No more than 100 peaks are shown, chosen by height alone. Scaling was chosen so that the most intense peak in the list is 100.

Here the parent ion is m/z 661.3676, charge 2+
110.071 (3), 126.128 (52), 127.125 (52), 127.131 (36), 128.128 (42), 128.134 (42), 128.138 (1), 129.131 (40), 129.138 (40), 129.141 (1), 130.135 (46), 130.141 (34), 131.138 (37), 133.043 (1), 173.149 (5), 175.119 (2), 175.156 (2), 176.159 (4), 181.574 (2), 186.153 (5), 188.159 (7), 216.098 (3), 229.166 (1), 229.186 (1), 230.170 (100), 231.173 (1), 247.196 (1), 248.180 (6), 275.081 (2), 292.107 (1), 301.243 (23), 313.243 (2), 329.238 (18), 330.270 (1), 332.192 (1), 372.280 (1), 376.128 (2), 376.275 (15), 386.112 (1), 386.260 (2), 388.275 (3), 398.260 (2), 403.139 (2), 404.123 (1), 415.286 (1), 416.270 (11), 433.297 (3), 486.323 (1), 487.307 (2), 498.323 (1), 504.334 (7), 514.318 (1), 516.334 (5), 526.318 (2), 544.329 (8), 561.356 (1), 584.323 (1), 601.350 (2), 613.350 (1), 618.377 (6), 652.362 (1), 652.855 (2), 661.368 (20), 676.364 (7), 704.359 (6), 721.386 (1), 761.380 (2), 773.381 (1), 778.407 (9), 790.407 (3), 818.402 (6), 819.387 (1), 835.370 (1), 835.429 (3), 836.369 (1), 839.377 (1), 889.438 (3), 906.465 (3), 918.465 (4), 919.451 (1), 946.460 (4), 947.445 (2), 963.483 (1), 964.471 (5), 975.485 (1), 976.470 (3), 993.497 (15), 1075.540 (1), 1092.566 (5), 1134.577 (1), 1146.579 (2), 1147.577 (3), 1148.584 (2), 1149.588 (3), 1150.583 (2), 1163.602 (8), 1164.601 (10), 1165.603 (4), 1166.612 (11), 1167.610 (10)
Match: [+229.1629]-VSQC[+57.0215]NQK[+229.1629]
Confidence in the match: 0.99
Competing matches: none found
Mods: a TMT 6/10/11-plex tag on the N-terminus, carbamidomethylation on C4 and a TMT 6/10/11-plex tag on K7 | Elemental formula: C49[13C]8H98N14[15N]2O17S | Monoisotopic mass: 1320.7226 Da | Bonds covered: 6 of 6 | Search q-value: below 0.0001 | Protein match: Ras GTPase-activating protein 3 (Rasa3, Q60790) | Species: Mus musculus | Residues the ladder does not order: none
Peak labels: 126.128 is tag reporter, 127.125 is tag reporter, 127.131 is tag reporter, 128.128 is tag reporter, 128.134 is tag reporter, 128.138 is tag reporter, 129.131 is tag reporter, 129.138 is tag reporter, 129.141 is tag reporter, 130.135 is tag reporter, 130.141 is tag reporter, 131.138 is tag reporter, 133.043 is imm. C(cam), 216.098 is int(SQ), 230.170 is intact tag, 231.173 is intact tag iso1, 275.081 is int(C[+57.0215]N), 301.243 is a1+, 329.238 is b1+, 376.128 is int(SQC[+57.0215]), 376.275 is y1+, 388.275 is a2+, 398.260 is b2-H2O+, 403.139 is int(QC[+57.0215]N), 416.270 is b2+, 486.323 is y2-H2O+, 487.307 is y2-NH3+, 504.334 is y2+, 516.334 is a3+, 526.318 is b3-H2O+, 544.329 is b3+, 601.350 is y3-NH3+, 618.377 is y3+, 652.362 is p-H2O++, 652.855 is p-NH3++, 661.368 is p++, 676.364 is a4+, 704.359 is b4+, 761.380 is y4-NH3+, 778.407 is y4+, 790.407 is a5+, 818.402 is b5+, 889.438 is y5-NH3+, 906.465 is y5+, 918.465 is a6+, 946.460 is b6+, 975.485 is y6-H2O+, 976.470 is y6-NH3+, 993.497 is y6+

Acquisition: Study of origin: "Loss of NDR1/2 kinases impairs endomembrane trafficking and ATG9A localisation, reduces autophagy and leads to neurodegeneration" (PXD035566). The sample was obtained from Mus musculus. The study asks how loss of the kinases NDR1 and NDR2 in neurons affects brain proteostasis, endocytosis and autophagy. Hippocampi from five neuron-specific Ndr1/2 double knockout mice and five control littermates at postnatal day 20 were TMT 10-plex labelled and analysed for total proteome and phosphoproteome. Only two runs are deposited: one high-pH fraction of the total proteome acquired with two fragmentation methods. The sample was digested using trypsin. Instrument = Orbitrap Eclipse; fragmentation = HCD.